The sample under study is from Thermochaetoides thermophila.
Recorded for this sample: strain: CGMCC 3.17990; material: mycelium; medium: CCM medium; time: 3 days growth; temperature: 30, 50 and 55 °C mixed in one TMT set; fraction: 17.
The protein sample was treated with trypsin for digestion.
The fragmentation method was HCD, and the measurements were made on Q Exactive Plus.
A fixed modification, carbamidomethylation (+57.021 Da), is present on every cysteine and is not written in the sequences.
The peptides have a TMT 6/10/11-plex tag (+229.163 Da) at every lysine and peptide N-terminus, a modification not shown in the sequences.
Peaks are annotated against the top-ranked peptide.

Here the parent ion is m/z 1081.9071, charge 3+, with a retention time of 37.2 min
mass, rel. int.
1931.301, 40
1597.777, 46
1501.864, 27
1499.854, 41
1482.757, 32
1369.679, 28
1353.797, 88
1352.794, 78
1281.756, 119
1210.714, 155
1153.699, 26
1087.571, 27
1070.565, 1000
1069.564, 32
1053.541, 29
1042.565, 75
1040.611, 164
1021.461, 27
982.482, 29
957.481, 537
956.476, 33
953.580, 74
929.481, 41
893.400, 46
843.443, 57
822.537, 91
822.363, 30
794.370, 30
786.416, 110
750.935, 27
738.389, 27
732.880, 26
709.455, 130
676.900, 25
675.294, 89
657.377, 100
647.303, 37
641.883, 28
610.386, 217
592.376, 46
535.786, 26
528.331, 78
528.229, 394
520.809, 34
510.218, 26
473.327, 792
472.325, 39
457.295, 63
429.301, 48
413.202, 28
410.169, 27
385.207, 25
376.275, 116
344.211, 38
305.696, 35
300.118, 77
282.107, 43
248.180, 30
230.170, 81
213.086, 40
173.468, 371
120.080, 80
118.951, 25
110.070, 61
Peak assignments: 376.275: y(1) +K | 473.327: y(2) +P | 610.386: y(3) +H | 305.696: y(3)++ | 709.455: y(4) +V | 822.537: y(5) +I | 953.580: y(6) +M | 1040.611: y(7) +S | 520.809: y(7)++ | 1153.699: y(8) +L | 1210.714: y(9) +G | 1281.756: y(10) +A | 1352.794: y(11) +A | 676.900: y(11)++ | 1499.854: y(12) +F | 1087.571: y(18)++ | 344.211: b(1) +N | 457.295: b(2) +I | 528.331: b(3) +A | 657.377: b(4) +E | 786.416: b(5) +E | 843.443: b(6) +G | 957.481: b(7) +N | 1070.565: b(8) +I | 1369.679: b(11) +PDS | 1482.757: b(12) +L | 1597.777: b(13) +D | 592.376: y(3)-H2O | 1053.541: b(8)-NH3 | 429.301: a(2) | 929.481: a(7) | 1042.565: a(8) | 213.086: PD internal | 282.107: PDS-H2O internal | 300.118: PDS internal | 410.169: DFF internal | 413.202: IPDS internal | 528.229: PDSLD internal | 675.294: PDSLDF internal | 110.070: H immonium | 120.080: F immonium | 230.170: cleaved tag | 1353.797: y(11) iso1
Best hit: NIAEEGNIPDSLDFFAAGLSMIVHPK (confidence 99%)
Mods: only the fixed ones | Monoisotopic mass: 3242.7051 Da | Matched intensity: 85% | Backbone bonds with an ion: 23 of 25 | Protein match: coproporphyrinogen oxidase (CTHT_0005000, G0RY10) | Organism: Chaetomium thermophilum